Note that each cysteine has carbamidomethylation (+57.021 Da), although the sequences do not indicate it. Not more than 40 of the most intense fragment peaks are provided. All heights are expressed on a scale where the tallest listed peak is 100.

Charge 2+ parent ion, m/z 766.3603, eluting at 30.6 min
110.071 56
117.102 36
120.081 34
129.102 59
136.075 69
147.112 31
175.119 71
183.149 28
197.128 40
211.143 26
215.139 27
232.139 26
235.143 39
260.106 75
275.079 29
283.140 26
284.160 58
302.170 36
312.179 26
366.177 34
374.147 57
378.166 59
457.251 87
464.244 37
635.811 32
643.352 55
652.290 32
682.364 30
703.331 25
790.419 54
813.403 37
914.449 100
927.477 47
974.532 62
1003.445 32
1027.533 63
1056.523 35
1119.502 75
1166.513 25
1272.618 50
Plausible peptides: {"VCNMLTMQELHR": "99%"}
Modified residues: only the fixed ones
Formula: C62H106N20O19S3
Intensity explained: 31%
Bond coverage: 8 of 11
Observed mass: 1530.706 Da
Assignments:
- 110.071: H immonium
- 175.119: y1
- 260.106: b2
- 312.179: y2
- 374.147: b3
- 682.364: y5
- 813.403: y6
- 914.449: y7
- 1027.533: y8
- 1272.618: y10
Likely co-fragmented peptide: YVDVEHFSVPQGR (2+, m/z 766.88): y2 232.139, b3 378.166, y4 457.251, y6 643.352, y7 790.419, y8 927.477, y9 1056.523

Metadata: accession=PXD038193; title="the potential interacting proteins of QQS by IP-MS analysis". Source species: Arabidopsis thaliana. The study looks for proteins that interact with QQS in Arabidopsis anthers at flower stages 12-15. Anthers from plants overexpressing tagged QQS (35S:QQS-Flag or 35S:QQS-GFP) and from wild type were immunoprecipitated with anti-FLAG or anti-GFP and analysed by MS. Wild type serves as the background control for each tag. Protein cleavage by trypsin. The measurements used LTQ as the mass spectrometer and HCD for fragmentation.